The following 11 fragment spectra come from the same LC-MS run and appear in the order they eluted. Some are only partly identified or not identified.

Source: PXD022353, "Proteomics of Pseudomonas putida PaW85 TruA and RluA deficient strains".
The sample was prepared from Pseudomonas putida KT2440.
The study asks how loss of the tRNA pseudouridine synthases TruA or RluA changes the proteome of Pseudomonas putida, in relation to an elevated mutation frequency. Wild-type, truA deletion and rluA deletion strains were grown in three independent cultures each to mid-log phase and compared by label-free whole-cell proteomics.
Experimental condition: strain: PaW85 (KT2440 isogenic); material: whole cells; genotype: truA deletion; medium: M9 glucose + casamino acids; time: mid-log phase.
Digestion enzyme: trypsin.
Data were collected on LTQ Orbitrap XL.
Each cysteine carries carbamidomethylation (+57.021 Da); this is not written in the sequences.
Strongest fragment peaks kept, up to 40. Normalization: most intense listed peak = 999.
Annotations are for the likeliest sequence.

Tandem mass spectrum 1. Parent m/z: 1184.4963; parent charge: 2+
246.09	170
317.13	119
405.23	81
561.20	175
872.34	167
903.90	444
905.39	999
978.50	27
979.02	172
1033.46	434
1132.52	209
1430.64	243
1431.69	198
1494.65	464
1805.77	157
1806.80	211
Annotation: 405.23 (y3) | 905.39 (y8) | 1033.46 (y10) | 1132.52 (y11) | 1494.65 (y15) | 1805.77 (y18) | 246.09 (b2) | 317.13 (b3) | 561.20 (b5) | 872.34 (b8)
Suggested sequence: MNAEDPDVGTGM[Oxidation]VGAPACGDVMR picked at isotope +2 (prob. 90%)
Source protein: Iron-sulfur cluster assembly scaffold protein IscU (iscU, Q88PK7)
Position in protein: 20-42
Neutral mass: 2366.978 Da (M+2 peak)
Residues whose order the peaks leave open: M1-N2, E4-D5, P6-V8, G9-M12, G14-A15, P16-D20, V21-R23

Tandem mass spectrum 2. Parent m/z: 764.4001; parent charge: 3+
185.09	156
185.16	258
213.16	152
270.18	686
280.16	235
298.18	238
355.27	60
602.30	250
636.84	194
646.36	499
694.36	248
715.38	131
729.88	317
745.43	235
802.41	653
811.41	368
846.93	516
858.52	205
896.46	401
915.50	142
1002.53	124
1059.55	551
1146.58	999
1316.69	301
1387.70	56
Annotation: 646.36 (y6) | 745.43 (y7) | 858.52 (y8) | 636.84 (y12^2) | 1387.70 (y13) | 694.36 (y13^2) | 729.88 (y14^2) | 811.41 (y15^2) | 846.93 (y16^2) | 896.46 (y17^2) | 802.41 (y15-H2O^2) | 185.09 (b2-H2O) | 185.16 (internal-IV-CO) | 213.16 (internal-IV) | 270.18 (internal-LVG) | 280.16 (internal-PSI-H2O) | 298.18 (internal-PSI)
Suggested sequence: TTPSIVAYAN[Deamidated]DGEILVGQSAKR (prob. 90%)
Error: -0.9 ppm
Source protein: Chaperone protein DnaK (dnaK, Q88DU2)
Position in protein: 35-56
Neutral mass: 2290.178 Da
Residues whose order the peaks leave open: T1-I5, D11-I14, G17-R22

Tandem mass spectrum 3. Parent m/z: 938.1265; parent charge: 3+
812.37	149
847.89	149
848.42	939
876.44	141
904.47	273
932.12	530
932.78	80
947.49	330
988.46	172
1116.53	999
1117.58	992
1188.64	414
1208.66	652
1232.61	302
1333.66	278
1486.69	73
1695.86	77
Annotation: 947.49 (y8) | 1188.64 (y11) | 1695.86 (y16) | 848.42 (y16^2) | 988.46 (b8) | 1116.53 (b9) | 1486.69 (b13) | 812.37 (b14^2) | 847.89 (b15^2) | 932.12 (precursor-NH3^3)
Suggested sequence: MQGRDTLWQPGTDHAGIATQMLVER picked at isotope +1 (prob. 90%)
Source protein: Valine--tRNA ligase (valS, Q88P76)
Position in protein: 66-90
Neutral mass: 2811.358 Da (M+1 peak)
Residues whose order the peaks leave open: M1-W8, P10-D13, G16-I17, A18-R25

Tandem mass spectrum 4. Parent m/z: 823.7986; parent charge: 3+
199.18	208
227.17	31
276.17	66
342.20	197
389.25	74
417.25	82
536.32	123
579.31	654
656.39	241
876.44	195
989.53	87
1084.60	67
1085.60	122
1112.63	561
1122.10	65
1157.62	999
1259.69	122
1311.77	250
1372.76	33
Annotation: 876.44 (y8) | 989.53 (y9) | 1157.62 (y11) | 579.31 (y11^2) | 227.17 (b2) | 342.20 (b3) | 1084.60 (b10) | 1311.77 (b12) | 656.39 (b12^2) | 199.18 (a2) | 1085.60 (b10+i)
Suggested sequence: LLDMLAKGELKVPAINVNDSVTK picked at isotope +1 (prob. 90%)
Source protein: Adenosylhomocysteinase (ahcY, A5WA09)
Position in protein: 172-194
Neutral mass: 2468.374 Da (M+1 peak)
Residues whose order the peaks leave open: M4-L10, K11-V12, P13-A14, N16-K23

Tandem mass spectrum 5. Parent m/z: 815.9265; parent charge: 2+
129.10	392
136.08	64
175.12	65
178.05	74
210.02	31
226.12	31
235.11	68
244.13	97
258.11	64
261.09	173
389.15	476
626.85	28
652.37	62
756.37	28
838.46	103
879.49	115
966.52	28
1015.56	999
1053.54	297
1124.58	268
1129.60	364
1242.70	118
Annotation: 1015.56 (y9) | 1129.60 (y10) | 1242.70 (y11) | 261.09 (b2) | 389.15 (b3) | 129.10 (y1-H2O) | 258.11 (internal-Q[Deamidated]Q)
Suggested sequence: MQ[Deamidated]QLNPSEISEIIK (prob. 80%)
Neutral mass: 1629.838 Da

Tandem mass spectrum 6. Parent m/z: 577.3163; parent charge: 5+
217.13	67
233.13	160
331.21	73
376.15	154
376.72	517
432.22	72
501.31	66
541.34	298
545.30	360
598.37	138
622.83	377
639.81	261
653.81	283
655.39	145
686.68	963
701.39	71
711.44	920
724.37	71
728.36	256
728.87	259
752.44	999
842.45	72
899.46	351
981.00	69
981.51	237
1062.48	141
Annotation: 331.21 (y3) | 501.31 (y5) | 598.37 (y6) | 655.39 (y7) | 752.44 (y8) | 376.72 (y8^2) | 899.46 (y16^2) | 981.00 (y17^2) | 686.68 (y18^3) | 724.37 (y19^3) | 541.34 (b5) | 711.44 (b7) | 981.51 (y17^2+i)
Suggested sequence: KIGLELGLPYDMVYRHPFPGPGLGVR picked at isotope +1 (prob. 45%); KLGLELGLPYDMVYRHPFPGPGLGVR picked at isotope +1 (prob. 45%)
Neutral mass: 2881.545 Da (M+1 peak)

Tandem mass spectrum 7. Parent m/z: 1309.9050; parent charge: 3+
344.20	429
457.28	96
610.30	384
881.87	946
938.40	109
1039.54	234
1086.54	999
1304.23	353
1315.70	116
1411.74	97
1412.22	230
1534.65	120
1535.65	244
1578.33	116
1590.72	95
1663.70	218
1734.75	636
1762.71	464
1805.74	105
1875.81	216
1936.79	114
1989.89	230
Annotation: 610.30 (y5) | 1086.54 (y9) | 1534.65 (y12) | 1663.70 (y13) | 1734.75 (y14) | 1936.79 (y16) | 344.20 (b3) | 457.28 (b4) | 1762.71 (b15) | 881.87 (b15^2) | 1875.81 (b16) | 938.40 (b16^2) | 1535.65 (y12+i)
Suggested sequence: MVILMDDEDRENEGDIIMAAECCQPEHINFMAK picked at isotope +3 (prob. 65%); MVILMDDEDRENEGDLIMAAECCQPEHINFMAK picked at isotope +3 (prob. 25%)
Neutral mass: 3926.693 Da (M+3 peak)

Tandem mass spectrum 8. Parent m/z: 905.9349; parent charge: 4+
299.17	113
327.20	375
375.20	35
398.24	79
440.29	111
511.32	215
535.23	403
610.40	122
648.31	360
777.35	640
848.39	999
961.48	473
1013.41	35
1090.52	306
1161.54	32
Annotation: 375.20 (y3) | 535.23 (y4) | 648.31 (y5) | 777.35 (y6) | 848.39 (y7) | 961.48 (y8) | 1090.52 (y9) | 1161.54 (y10) | 327.20 (b3) | 440.29 (b4) | 511.32 (b5) | 610.40 (b6) | 299.17 (internal-NLA) | 398.24 (internal-VNLA)
Suggested sequence: LVNLAVETGCDALHPGYGFLSENAELAEICAER picked at isotope +2 (prob. 85%); LVNLAVETGCDALHPGYGFLSEN[Deamidated]AELAEICAER picked at isotope +1 (prob. 5%)
Source protein: Biotin carboxylase (pycA, Q88C36)
Position in protein: 65-97
Neutral mass: 3619.710 Da (M+2 peak)
Residues whose order the peaks leave open: L1-N3, E7-N23, A31-R33

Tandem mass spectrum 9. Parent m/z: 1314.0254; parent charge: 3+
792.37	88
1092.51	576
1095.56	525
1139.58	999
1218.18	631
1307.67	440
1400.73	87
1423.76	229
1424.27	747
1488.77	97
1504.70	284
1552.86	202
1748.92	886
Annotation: 792.37 (y8) | 1139.58 (y11) | 1748.92 (y17) | 1423.76 (y27^2) | 1092.51 (b10) | 1504.70 (b14) | 1095.56 (b20^2) | 1307.67 (precursor-NH3^3) | 1424.27 (y27^2+i)
Suggested sequence: GTGLDVYEKEPLSDSPLFKLPNALTLPHIGSATAETR picked at isotope +2 (prob. 60%)
Neutral mass: 3939.054 Da (M+2 peak)

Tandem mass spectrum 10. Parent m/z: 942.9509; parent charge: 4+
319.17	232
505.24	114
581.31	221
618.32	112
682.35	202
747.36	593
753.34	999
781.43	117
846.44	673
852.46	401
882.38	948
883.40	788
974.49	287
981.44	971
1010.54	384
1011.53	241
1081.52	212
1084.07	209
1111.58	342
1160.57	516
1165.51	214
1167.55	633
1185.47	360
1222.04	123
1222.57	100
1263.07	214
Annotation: 581.31 (y4) | 682.35 (y5) | 781.43 (y6) | 852.46 (y7) | 1010.54 (y9) | 1111.58 (y10) | 1185.47 (b12) | 1263.07 (b23-H2O^2)
Suggested sequence: MGEVHDGAATTDWMVQEQERGITITSAAVTTFWK picked at isotope +2 (prob. 25%); MGEVHDGAATTDWMVQ[Deamidated]EQERGITITSAAVTTFWK picked at isotope +1 (prob. 20%); MGEVHDGAATTDWMVQEQ[Deamidated]ERGITITSAAVTTFWK picked at isotope +1 (prob. 15%)
Neutral mass: 3767.774 Da (M+2 peak)

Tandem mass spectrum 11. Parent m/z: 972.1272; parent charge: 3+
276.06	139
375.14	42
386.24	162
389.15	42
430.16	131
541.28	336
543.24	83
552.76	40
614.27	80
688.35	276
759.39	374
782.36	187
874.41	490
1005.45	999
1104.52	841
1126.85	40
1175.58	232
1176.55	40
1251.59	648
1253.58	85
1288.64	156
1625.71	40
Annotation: 541.28 (y5) | 688.35 (y6) | 759.39 (y7) | 874.41 (y8) | 1005.45 (y9) | 1251.59 (y11) | 1625.71 (y14) | 430.16 (b4) | 543.24 (b5) | 614.27 (b6) | 1104.52 (b10) | 552.76 (b10^2) | 1175.58 (b11) | 1288.64 (b12) | 782.36 (b14^2) | 276.06 (internal-CD) | 389.15 (internal-LCD)
Suggested sequence: NADELAQKYAALCDVFVMDAFGTAHR picked at isotope +1 (prob. 99%)
Source protein: Phosphoglycerate kinase (pgk, Q88D64)
Position in protein: 121-146
Neutral mass: 2913.360 Da (M+1 peak)
Residues whose order the peaks leave open: N1-E4, Q7-A10, C13-D14, F16-V17, G22-R26